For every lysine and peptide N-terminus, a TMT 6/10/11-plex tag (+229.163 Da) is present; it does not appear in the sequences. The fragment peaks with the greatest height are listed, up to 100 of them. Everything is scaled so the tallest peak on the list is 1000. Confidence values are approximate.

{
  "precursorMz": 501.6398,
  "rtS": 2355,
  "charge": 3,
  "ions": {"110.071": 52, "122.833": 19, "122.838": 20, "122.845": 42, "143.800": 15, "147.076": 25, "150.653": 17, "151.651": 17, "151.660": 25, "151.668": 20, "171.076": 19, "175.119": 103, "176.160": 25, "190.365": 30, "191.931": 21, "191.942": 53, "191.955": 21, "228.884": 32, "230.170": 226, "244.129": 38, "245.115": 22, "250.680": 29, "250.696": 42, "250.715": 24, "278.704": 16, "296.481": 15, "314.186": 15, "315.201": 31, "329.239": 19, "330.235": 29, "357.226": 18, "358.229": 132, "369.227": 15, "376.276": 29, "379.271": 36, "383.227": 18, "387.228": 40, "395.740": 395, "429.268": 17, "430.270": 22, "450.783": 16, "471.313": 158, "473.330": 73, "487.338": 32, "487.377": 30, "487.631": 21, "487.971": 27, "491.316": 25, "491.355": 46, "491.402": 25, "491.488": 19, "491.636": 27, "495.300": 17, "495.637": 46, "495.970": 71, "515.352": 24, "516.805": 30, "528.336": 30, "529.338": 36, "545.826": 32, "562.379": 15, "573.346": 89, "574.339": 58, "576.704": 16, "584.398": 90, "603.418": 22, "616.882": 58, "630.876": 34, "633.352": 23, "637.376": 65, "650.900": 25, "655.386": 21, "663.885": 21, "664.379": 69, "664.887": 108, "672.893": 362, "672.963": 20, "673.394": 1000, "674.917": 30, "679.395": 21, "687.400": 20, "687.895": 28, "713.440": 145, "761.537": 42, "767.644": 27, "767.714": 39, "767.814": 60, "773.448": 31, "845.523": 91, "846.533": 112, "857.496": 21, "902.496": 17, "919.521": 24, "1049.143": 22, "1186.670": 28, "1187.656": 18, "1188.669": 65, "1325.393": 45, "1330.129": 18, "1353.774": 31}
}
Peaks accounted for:
* 395.740 = y_5^2
* 230.170 = tag ion
* 471.313 = b_2
* 713.440 = b_4
* 358.229 = b_1
* 175.119 = y_1
* 584.398 = b_3
* 573.346 = y_8^2
* 495.970 = p-NH3^3
* 495.637 = p-H2O^3
* 387.228 = y_5-NH3^2
* 773.448 = y_5-NH3
* 315.201 = y_3-NH3^2
* 516.805 = y_7^2
* 330.235 = a_1
* 919.521 = y_6
* 515.352 = y_2-NH3
* 857.496 = b_6
* 902.496 = y_6-NH3
Peptide matches: {"QLIESGNKR": "very high, 99%"}
Modifications: only the fixed ones
Chemical formula: C59[13C]8H117N17[15N]2O19
Monoisotopic mass: 1501.8982 Da
Bonds covered: 6 of 8
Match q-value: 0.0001
Source protein: Catabolite control protein A (ccpA, A0A0D6U6J0)
Residues the ladder does not order: S5-G6, N7-K8

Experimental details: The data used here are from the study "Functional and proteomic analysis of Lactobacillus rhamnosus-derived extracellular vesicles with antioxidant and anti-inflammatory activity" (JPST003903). The sample was sourced from Lacticaseibacillus rhamnosus. Experimental condition: strain: BS-Pro-8 (KCTC 15876BP); material: bacterial vesicles (extracellular vesicles and cell-derived vesicles, pooled); method: TMT 6-plex, nano-LC C18, Orbitrap Exploris 480; tmt channels: extracellular vesicles and cell-derived vesicles. For digestion, trypsin was used. Fragmentation technique: HCD.